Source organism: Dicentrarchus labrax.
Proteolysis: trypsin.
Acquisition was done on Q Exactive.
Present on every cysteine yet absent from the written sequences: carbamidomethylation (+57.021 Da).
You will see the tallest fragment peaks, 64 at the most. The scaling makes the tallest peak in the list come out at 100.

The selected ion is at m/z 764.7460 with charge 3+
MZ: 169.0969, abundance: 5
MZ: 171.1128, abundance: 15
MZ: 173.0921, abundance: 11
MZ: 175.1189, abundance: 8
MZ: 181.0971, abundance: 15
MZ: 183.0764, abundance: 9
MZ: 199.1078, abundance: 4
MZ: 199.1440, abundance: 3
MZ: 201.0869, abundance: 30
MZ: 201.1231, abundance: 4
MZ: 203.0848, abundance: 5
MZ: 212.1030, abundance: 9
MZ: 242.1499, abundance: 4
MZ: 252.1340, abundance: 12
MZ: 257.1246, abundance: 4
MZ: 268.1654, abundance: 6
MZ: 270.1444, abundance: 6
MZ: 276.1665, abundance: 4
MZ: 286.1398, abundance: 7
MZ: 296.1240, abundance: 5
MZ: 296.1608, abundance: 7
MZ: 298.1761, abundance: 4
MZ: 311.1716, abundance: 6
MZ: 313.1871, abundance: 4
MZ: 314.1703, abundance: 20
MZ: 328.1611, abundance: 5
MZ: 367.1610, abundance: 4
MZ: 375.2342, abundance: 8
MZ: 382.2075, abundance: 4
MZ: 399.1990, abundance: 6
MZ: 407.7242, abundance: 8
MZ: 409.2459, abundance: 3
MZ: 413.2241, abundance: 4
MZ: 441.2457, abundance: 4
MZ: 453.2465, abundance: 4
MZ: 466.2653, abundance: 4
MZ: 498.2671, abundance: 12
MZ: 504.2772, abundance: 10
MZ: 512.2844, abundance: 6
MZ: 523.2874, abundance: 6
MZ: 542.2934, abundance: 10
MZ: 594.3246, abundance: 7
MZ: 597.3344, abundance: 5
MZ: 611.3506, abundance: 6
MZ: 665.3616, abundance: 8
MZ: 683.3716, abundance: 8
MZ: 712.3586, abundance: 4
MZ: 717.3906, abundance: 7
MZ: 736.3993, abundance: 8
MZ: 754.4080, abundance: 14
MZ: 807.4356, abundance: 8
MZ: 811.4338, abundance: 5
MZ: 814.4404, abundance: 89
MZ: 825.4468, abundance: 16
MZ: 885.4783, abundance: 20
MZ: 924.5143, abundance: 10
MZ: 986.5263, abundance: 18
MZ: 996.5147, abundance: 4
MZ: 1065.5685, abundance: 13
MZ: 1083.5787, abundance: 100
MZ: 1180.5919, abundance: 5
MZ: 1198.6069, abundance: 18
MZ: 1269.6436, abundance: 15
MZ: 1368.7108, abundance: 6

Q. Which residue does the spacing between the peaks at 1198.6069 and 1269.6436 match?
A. The gap comes to 71.0367. The residue that fits is alanine (A), residue mass 71.0371.

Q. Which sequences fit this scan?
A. EALLGGAAAAVVADPTAPNVEVTR (very strong, 99%)

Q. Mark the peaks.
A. 1083.58 = y10+, 814.44 = y7+, 201.09 = b2+, 885.48 = y8+, 314.17 = b3+, 986.53 = y9+, 1198.61 = y11+, 825.45 = b10+, 181.10 = internal PT-H2O, 1269.64 = y12+, 171.11 = internal LG, 754.41 = b9+, 1065.57 = y10-H2O+, 252.13 = internal PTA-H2O, 173.09 = a2+, 924.51 = b11+, 504.28 = y4+, 542.29 = y10++, 212.10 = internal PN, 183.08 = b2-H2O+, 665.36 = b8-H2O+, 375.23 = y3+, 407.72 = y7++, 736.40 = b9-H2O+, 683.37 = b8+, 175.12 = y1+, 807.44 = b10-H2O+, 594.32 = b7-H2O+, 717.39 = y6+, 286.14 = internal VAD, 296.16 = b3-H2O+, 311.17 = internal PNV, 1368.71 = y13+, 523.29 = b6-H2O+, 270.14 = internal PTA, 1180.59 = y11-H2O+, 169.10 = internal AP, 313.19 = internal AAAV, 276.17 = y2+, 199.11 = internal PT, 201.12 = internal VT, 466.27 = b5-H2O+, 242.15 = internal AAV, 382.21 = internal APNV, 257.12 = internal GGAA, 199.14 = internal VV, 409.25 = b4-H2O+

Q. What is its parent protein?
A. Rho GDP-dissociation inhibitor 1 (arhgdia, A0A8C4IQL6), residues 63 to 86.